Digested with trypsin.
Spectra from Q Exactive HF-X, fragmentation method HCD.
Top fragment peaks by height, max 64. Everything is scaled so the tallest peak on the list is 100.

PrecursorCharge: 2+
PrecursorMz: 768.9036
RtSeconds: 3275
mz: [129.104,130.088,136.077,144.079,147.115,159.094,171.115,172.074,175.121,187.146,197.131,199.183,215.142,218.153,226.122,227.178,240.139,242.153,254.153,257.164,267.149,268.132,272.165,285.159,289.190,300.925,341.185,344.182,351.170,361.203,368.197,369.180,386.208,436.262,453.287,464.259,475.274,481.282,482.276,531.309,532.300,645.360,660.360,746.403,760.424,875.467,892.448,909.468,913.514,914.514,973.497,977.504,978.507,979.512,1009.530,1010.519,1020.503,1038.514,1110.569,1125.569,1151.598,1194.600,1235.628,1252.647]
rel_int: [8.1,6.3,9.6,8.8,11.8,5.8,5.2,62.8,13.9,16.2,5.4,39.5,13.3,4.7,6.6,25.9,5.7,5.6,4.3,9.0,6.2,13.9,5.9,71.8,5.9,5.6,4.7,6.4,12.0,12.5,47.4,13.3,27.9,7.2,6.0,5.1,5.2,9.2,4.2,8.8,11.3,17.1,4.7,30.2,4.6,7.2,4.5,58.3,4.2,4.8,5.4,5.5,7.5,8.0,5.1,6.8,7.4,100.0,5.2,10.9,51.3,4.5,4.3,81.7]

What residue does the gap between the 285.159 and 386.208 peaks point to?
The separation is 101.049, consistent with threonine (T) at residue mass 101.048.

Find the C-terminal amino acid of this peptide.
That is arginine (R).

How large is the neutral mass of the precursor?
Mass (neutral) 1535.793 Da, computed as (m/z − 1.00728) × 2.

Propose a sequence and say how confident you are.
* NGLTIEYTNGLWR	0.99

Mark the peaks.
1038.514 y8 | 1252.647 y10 | 285.159 b3 | 172.074 b2 | 909.468 y7 | 1151.598 y9 | 368.197 b4-H2O | 746.403 y6 | 386.208 b4 | 645.360 y5 | 187.146 LT-CO internal | 175.121 y1 | 268.132 b3-NH3 | 215.142 LT internal | 369.180 b4-NH3 | 361.203 y2 | 136.077 imm(Y) | 481.282 b5-H2O | 257.164 a3 | 531.309 y4 | 144.079 a2 | 1020.503 y8-H2O | 267.149 b3-H2O | 272.165 GLT internal | 159.094 imm(W) | 197.131 LT-H2O internal | 171.115 GL internal | 892.448 b8 | 254.153 GLT-H2O internal | 1235.628 y10-NH3

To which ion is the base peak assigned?
m/z 1038.514 is labelled y8, which refers to the last 8 residues (EYTNGLWR), charge 1+.

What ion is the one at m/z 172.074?
The peak at m/z 172.074 is the ion b2, which here means the first 2 residues (NG), charge 1+.